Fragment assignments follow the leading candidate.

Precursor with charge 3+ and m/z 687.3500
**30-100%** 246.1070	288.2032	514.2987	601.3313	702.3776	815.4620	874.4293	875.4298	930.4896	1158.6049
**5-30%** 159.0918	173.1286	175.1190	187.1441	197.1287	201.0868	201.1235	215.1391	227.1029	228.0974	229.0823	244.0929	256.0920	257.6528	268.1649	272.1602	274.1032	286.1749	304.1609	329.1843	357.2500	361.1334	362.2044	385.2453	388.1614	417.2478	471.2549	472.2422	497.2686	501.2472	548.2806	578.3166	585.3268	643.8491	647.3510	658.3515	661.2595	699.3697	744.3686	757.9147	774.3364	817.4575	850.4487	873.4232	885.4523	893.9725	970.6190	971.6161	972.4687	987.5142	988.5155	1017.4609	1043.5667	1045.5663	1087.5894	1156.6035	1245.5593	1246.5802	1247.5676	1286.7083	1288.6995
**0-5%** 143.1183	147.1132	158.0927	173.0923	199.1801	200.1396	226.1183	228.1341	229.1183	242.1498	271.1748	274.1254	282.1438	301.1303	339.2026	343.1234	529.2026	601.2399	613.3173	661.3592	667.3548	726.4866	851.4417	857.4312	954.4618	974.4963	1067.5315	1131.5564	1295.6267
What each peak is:
- y1-NH3, 158.0927
- immonium W, 159.0918
- y1, 175.1190
- IT-CO internal, 187.1441
- IT-H2O internal, 197.1287
- NL-CO internal, 200.1396
- DL-CO internal, 201.1235
- IT internal, 215.1391
- PE internal, 227.1029
- NL internal, 228.1341
- DL internal, 229.1183
- a2, 246.1070
- b2-H2O, 256.0920
- y4^2, 257.6528
- y2-NH3, 271.1748
- b2, 274.1032
- y2, 288.2032
- WN internal, 301.1303
- b3-H2O, 343.1234
- b3, 361.1334
- SWN internal, 388.1614
- y3, 417.2478
- NLKD internal, 471.2549
- KDLD internal, 472.2422
- y4-NH3, 497.2686
- SWNL internal, 501.2472
- y4, 514.2987
- b4-H2O, 529.2026
- y5, 601.3313
- y11^2, 643.8491
- b5, 661.2595
- y6, 702.3776
- b6, 774.3364
- y7, 815.4620
- y14^2, 850.4487
- y15-NH3^2, 885.4523
- y15^2, 893.9725
- y8, 930.4896
- b8, 1017.4609
- y9, 1043.5667
- y10, 1158.6049
- b10, 1245.5593
- y11, 1286.7083
Proposed sequence: (cam)-SESWNLKDLDITSPELR
Estimated confidence: 0.70
Precursor neutral mass: 2059.028 Da

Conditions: Taxonomy: Homo sapiens. Conditions of this sample: strain: HEK293T; material: cells; treatment: paclitaxel (mitotic arrest); time: mitosis; medium: DMEM with 10% fetal bovine serum; extract: anti-FLAG immunoprecipitation, in-gel digest. Proteolysis: trypsin. How were the spectra acquired? On Q Exactive HF, using HCD.